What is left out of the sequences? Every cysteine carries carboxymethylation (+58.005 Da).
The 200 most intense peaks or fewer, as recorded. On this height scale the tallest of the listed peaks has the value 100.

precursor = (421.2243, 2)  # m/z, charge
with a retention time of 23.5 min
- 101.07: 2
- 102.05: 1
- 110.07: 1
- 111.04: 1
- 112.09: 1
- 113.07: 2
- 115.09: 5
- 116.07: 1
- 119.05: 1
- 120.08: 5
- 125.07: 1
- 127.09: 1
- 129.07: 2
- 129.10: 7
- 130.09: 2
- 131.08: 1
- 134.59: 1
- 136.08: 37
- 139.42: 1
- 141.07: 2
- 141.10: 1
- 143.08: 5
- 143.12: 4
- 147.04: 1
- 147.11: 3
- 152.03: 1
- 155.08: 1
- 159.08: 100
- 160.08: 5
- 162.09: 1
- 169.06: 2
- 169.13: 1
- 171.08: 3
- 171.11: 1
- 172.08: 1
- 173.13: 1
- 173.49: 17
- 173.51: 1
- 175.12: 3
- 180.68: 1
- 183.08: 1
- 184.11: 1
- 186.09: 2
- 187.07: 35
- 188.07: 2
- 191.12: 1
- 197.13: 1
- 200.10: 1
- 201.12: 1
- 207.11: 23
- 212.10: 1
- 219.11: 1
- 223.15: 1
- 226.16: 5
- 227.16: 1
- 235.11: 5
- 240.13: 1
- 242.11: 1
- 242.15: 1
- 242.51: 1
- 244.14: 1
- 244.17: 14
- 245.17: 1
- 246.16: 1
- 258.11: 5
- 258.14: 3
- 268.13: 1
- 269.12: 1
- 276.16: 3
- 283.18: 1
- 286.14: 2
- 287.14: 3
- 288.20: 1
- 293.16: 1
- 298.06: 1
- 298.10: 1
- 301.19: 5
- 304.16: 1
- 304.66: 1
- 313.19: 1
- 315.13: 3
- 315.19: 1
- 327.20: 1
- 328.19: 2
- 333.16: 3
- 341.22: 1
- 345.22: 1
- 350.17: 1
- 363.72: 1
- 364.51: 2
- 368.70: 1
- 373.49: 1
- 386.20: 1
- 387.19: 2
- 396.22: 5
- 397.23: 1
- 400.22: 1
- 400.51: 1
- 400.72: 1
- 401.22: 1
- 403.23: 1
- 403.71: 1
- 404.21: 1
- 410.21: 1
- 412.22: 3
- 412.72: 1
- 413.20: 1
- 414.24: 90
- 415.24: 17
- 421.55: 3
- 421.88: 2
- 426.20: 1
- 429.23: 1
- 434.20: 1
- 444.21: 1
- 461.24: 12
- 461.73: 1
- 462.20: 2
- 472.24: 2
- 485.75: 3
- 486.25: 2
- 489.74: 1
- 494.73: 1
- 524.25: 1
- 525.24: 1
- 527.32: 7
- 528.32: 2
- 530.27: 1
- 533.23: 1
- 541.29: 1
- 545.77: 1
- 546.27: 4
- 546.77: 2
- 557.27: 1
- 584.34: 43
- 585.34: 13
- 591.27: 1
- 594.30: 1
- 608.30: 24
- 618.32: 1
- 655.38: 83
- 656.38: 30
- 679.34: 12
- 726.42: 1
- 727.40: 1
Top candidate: GEP(ox)GALGPK
Chance of being right: 0.40
Lower-ranked matches: other (confidence 0.60)
Neutral mass: 840.434 Da
Ions assigned:
y1 147.11
y2 244.17
y3 301.19
y7 655.38
y7^2+ 328.19
b2 187.07
y1-H2O 129.10
y1-NH3 130.09
y2-H2O 226.16
y3-H2O 283.18
b2-H2O 169.06
a2 159.08
prec-H2O^2+ 412.22
internal P(ox)GA 242.11
internal GAL 242.15
immonium E 102.05
a2 isotope 160.08
b2 isotope 188.07
y2-H2O isotope 227.16
y2 isotope 245.17
y7 isotope 656.38

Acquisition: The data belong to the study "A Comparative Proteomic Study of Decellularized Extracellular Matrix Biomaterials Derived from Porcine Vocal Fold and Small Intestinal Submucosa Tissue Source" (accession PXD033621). This one is from Sus scrofa. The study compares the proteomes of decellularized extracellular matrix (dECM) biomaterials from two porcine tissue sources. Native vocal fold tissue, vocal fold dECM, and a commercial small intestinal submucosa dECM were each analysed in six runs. Conditions of this sample: material: vocal fold; treatment: native (not decellularized). The sample was digested using trypsin. Note that the instrument was Orbitrap Fusion.